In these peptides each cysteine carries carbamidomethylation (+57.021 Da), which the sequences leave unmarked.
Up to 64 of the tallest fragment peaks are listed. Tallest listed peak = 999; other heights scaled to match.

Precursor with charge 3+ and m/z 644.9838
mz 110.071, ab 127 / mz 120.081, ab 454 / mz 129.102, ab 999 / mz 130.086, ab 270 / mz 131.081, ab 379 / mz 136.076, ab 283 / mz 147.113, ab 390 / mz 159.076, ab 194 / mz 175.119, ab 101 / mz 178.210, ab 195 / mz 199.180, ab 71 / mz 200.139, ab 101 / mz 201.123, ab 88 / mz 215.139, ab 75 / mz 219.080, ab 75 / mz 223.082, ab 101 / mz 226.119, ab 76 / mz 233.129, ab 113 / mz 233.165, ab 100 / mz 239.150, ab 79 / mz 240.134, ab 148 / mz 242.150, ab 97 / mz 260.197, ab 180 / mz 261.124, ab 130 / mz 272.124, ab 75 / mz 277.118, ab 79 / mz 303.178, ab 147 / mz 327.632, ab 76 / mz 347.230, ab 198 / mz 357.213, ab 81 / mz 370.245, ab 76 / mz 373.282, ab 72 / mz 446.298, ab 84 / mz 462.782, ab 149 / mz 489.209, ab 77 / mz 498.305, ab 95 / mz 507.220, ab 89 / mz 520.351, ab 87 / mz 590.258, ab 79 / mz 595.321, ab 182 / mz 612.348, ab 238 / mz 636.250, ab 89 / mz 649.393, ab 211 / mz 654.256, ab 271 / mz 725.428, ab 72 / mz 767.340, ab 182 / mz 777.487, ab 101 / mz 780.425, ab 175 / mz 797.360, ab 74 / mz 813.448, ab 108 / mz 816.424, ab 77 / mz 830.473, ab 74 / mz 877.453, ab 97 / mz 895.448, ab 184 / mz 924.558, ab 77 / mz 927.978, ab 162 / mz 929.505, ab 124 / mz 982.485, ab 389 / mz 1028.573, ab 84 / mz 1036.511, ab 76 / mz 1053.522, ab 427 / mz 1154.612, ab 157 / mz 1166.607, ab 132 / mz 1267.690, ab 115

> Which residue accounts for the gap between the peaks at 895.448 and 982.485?
The difference is 87.037, which corresponds to serine (S), residue mass 87.032.

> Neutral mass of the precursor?
The calculation (m/z − 1.00728) × 3 returns 1931.930 Da.

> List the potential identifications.
SAGGYAM[+15.9949]ILASDGNYVTVK, 0.99

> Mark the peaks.
129.102 -> y_1-H2O, 130.086 -> y_1-NH3, 131.081 -> a_2, 136.076 -> immonium Y, 147.113 -> y_1, 159.076 -> b_2, 215.139 -> y_4-NH3^2, 347.230 -> y_3, 446.298 -> y_4, 489.209 -> b_6-H2O, 507.220 -> b_6, 590.258 -> b_7-CH4SO, 636.250 -> b_7-H2O, 654.256 -> b_7, 767.340 -> b_8, 780.425 -> y_7, 816.424 -> b_9-CH4SO, 895.448 -> y_8, 982.485 -> y_9, 1053.522 -> y_10, 1166.607 -> y_11

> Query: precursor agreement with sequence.
That is an error of -0.2 ppm, since the calculated m/z is 644.9839.

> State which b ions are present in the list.
b2, b6, b7 and b8.

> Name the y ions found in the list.
y1, y3, y4, y7, y8, y9, y10 and y11.

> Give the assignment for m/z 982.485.
The annotation at m/z 982.485 is y_9, which stands for the last 9 residues (SDGNYVTVK), charge 1+.